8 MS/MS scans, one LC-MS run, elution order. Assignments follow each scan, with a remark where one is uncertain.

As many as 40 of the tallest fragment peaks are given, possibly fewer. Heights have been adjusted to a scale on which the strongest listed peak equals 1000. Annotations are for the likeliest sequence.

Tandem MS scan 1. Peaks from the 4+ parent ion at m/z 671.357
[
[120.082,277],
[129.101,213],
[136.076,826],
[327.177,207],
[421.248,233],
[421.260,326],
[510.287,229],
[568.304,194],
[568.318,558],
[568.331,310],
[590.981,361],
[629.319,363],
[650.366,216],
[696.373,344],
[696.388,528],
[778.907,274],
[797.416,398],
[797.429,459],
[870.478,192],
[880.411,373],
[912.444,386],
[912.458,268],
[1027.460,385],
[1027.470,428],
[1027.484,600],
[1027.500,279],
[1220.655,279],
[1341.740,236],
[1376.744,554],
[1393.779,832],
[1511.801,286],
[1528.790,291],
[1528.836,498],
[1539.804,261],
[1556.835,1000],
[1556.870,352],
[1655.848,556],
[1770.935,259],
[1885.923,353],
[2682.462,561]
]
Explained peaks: 421.260 y3 +VRF, 568.318 y4 +F, 696.388 y5 +Q, 797.429 y6 +T, 912.458 y7 +D, 1027.484 y8 +D, 327.177 b6 2+, 1393.779 b13, 1556.835 b14 +Y, 1770.935 b16 +VD, 590.981 b16 3+, 629.319 b17 3+ +D, 1220.655 b11-NH3, 1376.744 b13-NH3, 1539.804 b14-NH3, 120.082 immonium F, 136.076 immonium Y
Proposed peptides:
1. RPGRGEPRFIAVGYVDDTQFVRF (0.90)

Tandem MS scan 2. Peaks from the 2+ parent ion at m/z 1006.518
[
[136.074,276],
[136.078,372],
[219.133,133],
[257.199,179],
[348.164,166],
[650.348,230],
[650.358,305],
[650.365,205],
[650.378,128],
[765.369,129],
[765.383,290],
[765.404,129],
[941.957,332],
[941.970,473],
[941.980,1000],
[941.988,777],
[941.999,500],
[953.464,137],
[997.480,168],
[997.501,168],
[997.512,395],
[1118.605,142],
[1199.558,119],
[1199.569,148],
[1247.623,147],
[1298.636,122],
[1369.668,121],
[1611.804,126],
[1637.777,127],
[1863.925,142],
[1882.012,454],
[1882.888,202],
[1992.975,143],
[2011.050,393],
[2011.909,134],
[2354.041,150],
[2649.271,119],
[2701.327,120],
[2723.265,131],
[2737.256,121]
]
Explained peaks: 650.365 y5, 765.383 y6 +D, 1199.569 y10, 1298.636 y11 +V, 1369.668 y12 +A, 941.999 y16 2+, 1247.623 b11, 1611.804 y14-H2O, 997.512 parent-H2O 2+, 136.074 immonium Y
Proposed peptides:
1. EPRFIAVGYVDDTQFVR (0.90)

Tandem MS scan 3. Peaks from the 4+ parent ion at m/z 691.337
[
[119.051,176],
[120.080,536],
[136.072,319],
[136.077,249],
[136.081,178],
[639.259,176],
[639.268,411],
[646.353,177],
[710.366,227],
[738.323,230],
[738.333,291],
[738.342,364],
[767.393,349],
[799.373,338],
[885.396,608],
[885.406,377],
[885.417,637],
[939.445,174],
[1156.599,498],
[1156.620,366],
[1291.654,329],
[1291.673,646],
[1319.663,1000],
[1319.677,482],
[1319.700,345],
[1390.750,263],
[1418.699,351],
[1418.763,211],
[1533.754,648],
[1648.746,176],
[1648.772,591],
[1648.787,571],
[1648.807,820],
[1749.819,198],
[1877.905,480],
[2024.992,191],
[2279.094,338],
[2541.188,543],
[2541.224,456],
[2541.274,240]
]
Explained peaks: 639.268 y5, 738.342 y6 +V, 885.406 y7 +F, 136.081 b3 2+ +GRG, 1156.620 b11, 1319.677 b12 +Y, 1418.763 b13 +V, 1533.754 b14 +D, 767.393 b14 2+, 1648.807 b15 +D, 1877.905 b17 +TQ, 939.445 b17 2+, 2024.992 b18 +F, 1390.750 a13, 120.080 immonium F, 136.077 immonium Y
Proposed peptides:
1. GRGEPRFISVGYVDDTQFVRFDSD (0.90)

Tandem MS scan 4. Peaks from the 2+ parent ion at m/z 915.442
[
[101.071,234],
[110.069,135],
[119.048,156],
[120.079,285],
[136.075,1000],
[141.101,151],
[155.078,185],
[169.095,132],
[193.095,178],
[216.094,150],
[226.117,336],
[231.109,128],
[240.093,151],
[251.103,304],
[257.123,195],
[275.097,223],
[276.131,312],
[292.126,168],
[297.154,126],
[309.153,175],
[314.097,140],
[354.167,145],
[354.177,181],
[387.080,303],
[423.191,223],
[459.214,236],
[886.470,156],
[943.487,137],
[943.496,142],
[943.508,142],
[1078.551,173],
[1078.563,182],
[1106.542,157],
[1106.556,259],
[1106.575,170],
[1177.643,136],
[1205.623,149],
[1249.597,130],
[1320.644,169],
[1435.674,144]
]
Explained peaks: 886.470 b8, 943.496 b9 +G, 1106.556 b10 +Y, 1205.623 b11 +V, 1320.644 b12 +D, 1435.674 b13 +D, 276.131 y2-H2O, 423.191 b4-NH3, 1078.563 a10, 101.071 immonium Q, 120.079 immonium F, 136.075 immonium Y
Proposed peptides:
1. GEPRFISVGYVDDTQF (0.90)

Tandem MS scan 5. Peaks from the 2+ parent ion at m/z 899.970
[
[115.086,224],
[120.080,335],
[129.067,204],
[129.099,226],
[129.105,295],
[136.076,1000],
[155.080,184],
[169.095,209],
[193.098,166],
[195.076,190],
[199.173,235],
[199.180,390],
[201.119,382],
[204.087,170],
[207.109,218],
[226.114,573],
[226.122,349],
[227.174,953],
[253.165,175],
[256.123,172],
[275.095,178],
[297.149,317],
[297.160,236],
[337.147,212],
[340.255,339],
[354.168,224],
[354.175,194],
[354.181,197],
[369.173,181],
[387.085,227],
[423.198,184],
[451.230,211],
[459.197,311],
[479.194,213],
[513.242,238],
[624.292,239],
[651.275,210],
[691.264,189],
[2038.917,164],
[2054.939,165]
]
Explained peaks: 624.292 y5, 227.174 b2 +II, 340.255 b3 +L, 199.180 a2, 120.080 immonium F, 136.076 immonium Y
Proposed peptides:
1. IILVYDITDEKSFEN (0.60)

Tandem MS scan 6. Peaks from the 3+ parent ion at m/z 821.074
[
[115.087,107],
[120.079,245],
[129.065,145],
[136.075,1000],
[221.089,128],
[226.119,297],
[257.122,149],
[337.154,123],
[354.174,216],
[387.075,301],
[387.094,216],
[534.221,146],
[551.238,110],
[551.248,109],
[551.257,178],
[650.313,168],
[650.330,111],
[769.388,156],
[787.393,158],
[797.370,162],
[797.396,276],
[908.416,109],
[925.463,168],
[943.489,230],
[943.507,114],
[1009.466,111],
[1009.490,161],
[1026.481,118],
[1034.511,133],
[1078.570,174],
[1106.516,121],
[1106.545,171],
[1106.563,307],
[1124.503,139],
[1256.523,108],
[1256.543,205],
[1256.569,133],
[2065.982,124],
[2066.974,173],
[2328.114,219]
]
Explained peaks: 551.257 y4, 650.330 y5 +V, 797.396 y6 +F, 925.463 y7 +Q, 1026.481 y8 +T, 1256.543 y10 +DD, 943.507 b9, 1106.563 b10 +Y, 534.221 y4-NH3, 908.416 y7-NH3, 1009.466 y8-NH3, 1124.503 y9-NH3, 769.388 b7-H2O, 1078.570 a10, 120.079 immonium F, 136.075 immonium Y
Proposed peptides:
1. GEPRFISVGYVDDTQFVRFDN (0.90)

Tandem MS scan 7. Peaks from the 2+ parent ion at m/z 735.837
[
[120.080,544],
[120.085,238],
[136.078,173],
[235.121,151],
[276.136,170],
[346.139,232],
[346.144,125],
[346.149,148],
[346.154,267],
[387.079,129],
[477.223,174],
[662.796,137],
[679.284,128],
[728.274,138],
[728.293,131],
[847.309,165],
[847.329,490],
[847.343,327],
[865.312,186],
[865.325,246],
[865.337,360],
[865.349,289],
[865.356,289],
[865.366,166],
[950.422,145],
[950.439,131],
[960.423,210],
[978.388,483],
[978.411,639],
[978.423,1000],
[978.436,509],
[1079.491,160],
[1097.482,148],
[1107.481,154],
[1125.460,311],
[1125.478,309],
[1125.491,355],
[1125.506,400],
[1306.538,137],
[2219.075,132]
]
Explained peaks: 235.121 b2 +HP, 679.284 b5 +EEW, 865.349 b7 +AD, 978.436 b8 +L, 1125.506 b9 +F, 662.796 b11 2+ +QA, 346.149 b3-H2O, 847.343 b7-H2O, 960.423 b8-H2O, 1107.481 b9-H2O, 950.439 a8, 728.293 int. PEEWAD, 120.080 immonium F
Proposed peptides:
1. HPEEWADLFQAAG (0.99)

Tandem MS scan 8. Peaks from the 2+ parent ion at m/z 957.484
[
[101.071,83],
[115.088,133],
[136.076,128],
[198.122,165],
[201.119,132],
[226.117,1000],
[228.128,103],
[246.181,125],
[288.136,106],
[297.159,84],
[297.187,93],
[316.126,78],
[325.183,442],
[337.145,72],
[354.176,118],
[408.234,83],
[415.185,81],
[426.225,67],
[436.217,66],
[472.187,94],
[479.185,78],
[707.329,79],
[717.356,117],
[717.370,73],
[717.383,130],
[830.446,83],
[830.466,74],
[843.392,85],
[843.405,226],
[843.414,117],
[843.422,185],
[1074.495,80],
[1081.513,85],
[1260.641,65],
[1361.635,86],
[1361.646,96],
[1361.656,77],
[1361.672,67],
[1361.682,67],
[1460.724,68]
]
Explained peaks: 246.181 y2 +VK, 717.383 y7, 830.466 y8 +I, 1361.656 y12, 1460.724 y13 +V, 843.422 y15 2+ +PQ, 436.217 b4-H2O, 101.071 immonium Q
Proposed peptides:
1. EVPQVTWEDIGGLEDVK (0.90)

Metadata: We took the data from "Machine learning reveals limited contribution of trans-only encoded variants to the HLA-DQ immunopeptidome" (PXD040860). The sample was prepared from Homo sapiens. Recorded for this sample: run type: fraction series; strain: IHW09061; material: HLA-homozygous B lymphoblastoid cells; medium: RPMI with 15% fetal bovine serum and sodium pyruvate; extract: HLA-DQ-bound peptides (SPVL3 antibody affinity eluate); fraction: RP-HPLC fraction 24. The experiment did not involve protease digestion of the sample. Instrument used: TripleTOF 5600.